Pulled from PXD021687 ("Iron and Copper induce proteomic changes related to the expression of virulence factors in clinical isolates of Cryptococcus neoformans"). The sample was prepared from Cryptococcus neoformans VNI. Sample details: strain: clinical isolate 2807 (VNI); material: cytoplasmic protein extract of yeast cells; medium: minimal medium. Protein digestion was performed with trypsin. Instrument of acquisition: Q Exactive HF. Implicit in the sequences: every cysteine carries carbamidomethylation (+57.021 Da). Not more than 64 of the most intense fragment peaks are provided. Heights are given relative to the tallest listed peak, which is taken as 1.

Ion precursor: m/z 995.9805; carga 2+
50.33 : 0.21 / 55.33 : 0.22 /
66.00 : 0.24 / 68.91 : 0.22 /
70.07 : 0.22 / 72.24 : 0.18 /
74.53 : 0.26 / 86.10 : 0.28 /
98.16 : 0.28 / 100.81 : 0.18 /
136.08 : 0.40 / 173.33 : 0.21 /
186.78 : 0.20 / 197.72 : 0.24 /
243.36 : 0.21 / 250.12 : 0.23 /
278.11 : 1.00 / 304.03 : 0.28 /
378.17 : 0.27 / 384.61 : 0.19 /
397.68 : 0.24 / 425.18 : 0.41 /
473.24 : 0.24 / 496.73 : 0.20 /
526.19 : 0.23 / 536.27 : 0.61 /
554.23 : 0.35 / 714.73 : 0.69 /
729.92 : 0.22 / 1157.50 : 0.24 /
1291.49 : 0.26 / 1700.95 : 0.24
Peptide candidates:
1. YNFETLCPVFAISNTSK (fairly confident, 90%)
Mods: only the fixed ones | Theoretical neutral mass: 1989.9506 Da | Mass error: -2.1 ppm | Share of listed intensity explained: 40% | Protein match: Uncharacterized protein (CNAG_00586, J9VH65) | Position in protein: 42-58 | Taxon: Cryptococcus neoformans | Measured neutral mass: 1989.946 Da
Peak annotations: {"b2": 278.11, "y5": 536.27, "b3": 425.18, "Y immonium": 136.08, "b4": 554.23, "L/I immonium": 86.10, "internal-FET": 378.17, "a2": 250.12, "P immonium": 70.07}